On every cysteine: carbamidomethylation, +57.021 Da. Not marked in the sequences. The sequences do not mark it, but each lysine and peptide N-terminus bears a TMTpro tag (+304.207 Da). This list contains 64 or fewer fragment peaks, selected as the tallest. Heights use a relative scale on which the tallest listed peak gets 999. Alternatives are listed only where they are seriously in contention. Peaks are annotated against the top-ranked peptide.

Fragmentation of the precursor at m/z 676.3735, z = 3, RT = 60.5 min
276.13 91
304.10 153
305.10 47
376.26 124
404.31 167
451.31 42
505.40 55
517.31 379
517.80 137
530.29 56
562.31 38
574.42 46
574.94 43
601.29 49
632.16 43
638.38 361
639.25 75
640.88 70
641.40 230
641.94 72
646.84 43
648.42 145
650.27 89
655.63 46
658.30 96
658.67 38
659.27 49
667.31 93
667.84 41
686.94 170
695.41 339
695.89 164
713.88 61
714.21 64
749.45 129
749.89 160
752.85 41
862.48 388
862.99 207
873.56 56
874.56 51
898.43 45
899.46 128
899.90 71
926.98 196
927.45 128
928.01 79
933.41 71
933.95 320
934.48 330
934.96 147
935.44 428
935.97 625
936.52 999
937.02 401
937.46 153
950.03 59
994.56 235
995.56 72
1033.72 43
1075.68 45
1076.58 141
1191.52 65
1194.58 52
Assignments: {"862.48": "b10++", "517.31": "y6++", "638.38": "b3", "695.41": "y9++", "994.56": "b6", "926.98": "b11++", "749.89": "b8++", "304.10": "y2", "376.26": "b1", "639.25": "b3 iso1", "995.56": "b6 iso1", "714.21": "b7++", "530.29": "y4", "505.40": "b2-H2O", "601.29": "y5", "1033.72": "y6", "574.94": "y7++", "752.85": "y10++"}
Proposed peptide: AFDQIDKAPEER
Chance of being right: 99%
Runners-up: none in contention
Calculated mass: 2026.0980 Da
Organism: Streptomyces formicae
Measured neutral mass: 2026.099 Da

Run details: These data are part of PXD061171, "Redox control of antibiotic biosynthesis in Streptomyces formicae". Source organism: Streptomyces formicae. Sample details: material: whole-cell biomass; medium: SFM agar; time: 5 days growth. Proteins were proteolysed with trypsin. Peptides were fragmented with CID and the spectra were recorded on Orbitrap Eclipse. The fragment scans are low resolution (about ±0.5 m/z).